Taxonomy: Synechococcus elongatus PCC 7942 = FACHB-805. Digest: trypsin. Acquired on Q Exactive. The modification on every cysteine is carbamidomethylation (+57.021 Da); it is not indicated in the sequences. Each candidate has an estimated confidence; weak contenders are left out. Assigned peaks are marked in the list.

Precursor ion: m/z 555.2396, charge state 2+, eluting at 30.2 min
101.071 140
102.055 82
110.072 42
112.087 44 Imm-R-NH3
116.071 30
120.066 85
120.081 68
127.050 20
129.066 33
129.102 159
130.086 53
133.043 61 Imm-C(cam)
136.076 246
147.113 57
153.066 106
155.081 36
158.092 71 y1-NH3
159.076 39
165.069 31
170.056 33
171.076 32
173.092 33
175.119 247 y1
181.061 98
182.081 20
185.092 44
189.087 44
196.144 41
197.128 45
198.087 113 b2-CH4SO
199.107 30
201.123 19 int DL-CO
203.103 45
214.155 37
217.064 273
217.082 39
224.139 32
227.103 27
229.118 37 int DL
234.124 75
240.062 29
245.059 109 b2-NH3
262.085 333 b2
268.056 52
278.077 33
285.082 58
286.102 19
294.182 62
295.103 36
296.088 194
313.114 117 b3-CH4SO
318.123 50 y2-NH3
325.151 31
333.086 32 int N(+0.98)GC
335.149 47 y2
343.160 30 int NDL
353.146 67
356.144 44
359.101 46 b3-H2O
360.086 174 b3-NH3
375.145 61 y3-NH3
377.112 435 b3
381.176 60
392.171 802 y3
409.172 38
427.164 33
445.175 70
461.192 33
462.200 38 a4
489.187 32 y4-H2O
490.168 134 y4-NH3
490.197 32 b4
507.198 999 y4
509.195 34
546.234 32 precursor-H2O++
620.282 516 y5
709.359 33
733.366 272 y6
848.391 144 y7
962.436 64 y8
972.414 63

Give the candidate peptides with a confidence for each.
M(+15.99)NDLIN(+0.98)GCR 99%

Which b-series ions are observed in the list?
b2, b3 and b4.